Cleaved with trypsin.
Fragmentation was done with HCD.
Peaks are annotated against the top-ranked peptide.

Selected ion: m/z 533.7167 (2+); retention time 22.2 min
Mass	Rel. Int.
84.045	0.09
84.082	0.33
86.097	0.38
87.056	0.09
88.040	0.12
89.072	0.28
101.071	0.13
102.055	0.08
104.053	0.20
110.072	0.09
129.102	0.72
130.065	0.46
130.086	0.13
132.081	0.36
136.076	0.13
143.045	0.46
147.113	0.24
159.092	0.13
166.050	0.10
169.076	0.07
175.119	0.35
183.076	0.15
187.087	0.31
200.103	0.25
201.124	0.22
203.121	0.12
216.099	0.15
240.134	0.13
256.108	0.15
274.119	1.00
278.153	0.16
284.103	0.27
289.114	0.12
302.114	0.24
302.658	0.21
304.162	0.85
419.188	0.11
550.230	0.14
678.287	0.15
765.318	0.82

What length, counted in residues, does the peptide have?
Length: 8 residues.

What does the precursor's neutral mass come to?
Using (m/z − 1.00728) × 2, the mass is 1065.419 Da.

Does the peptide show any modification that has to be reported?
No, there is none to report.

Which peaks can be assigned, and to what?
175.119 is y1 +R, 304.162 is y2 +E, 419.188 is y3 +D, 550.230 is y4 +M, 678.287 is y5 +Q, 765.318 is y6 +S, 302.114 is b2 +DW, 284.103 is b2-H2O, 88.040 is a1, 274.119 is a2, 216.099 is internal SQ, 84.045 is E-H2O immonium, 101.071 is Q immonium, 102.055 is E immonium, 104.053 is M immonium, 159.092 is W immonium

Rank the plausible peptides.
#1 DWSQMDER (99%)

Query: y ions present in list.
y1, y2, y3, y4, y5 and y6.

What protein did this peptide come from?
Succinate--CoA ligase [ADP-forming] subunit beta, mitochondrial (EmuJ_000519200, A0A068XZR5), residues 268 to 275.